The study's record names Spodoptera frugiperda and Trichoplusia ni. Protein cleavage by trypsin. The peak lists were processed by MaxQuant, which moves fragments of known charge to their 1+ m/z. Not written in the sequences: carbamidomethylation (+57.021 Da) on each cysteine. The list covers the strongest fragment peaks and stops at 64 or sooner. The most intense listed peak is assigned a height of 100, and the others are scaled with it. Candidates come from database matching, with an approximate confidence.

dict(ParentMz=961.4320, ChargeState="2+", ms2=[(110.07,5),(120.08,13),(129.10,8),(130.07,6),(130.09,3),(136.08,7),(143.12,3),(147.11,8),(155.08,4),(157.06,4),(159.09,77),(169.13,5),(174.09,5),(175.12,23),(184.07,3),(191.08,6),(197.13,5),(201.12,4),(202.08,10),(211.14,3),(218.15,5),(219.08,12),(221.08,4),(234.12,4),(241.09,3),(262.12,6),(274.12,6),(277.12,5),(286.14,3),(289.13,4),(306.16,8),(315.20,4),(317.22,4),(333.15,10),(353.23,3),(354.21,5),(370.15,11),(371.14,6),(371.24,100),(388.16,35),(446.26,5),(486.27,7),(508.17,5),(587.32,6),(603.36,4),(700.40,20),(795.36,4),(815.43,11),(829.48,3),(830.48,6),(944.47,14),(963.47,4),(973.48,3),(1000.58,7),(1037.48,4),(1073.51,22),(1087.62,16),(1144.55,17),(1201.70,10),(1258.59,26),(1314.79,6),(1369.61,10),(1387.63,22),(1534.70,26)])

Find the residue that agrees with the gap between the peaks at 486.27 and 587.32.
The observed gap, 101.05, agrees with the residue mass of threonine (T), 101.05.

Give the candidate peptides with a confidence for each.
* NSWFENAEEDLTDPVR	confident

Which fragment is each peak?
175.12 y1, 371.24 y3, 486.27 y4, 587.32 y5, 700.40 y6, 815.43 y7, 944.47 y8, 1073.51 y9, 1144.55 y10, 1258.59 y11, 1387.63 y12, 1534.70 y13, 202.08 b2, 388.16 b3, 353.23 y3-H2O, 354.21 y3-NH3, 1369.61 y12-H2O, 184.07 b2-H2O, 370.15 b3-H2O, 371.14 b3-NH3, 174.09 a2, 169.13 PV-CO internal, 197.13 PV internal, 274.12 SW internal, 277.12 FE internal, 120.08 imm. F, 159.09 imm. W

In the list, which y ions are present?
y1, y3, y4, y5, y6, y7, y8, y9, y10, y11, y12 and y13.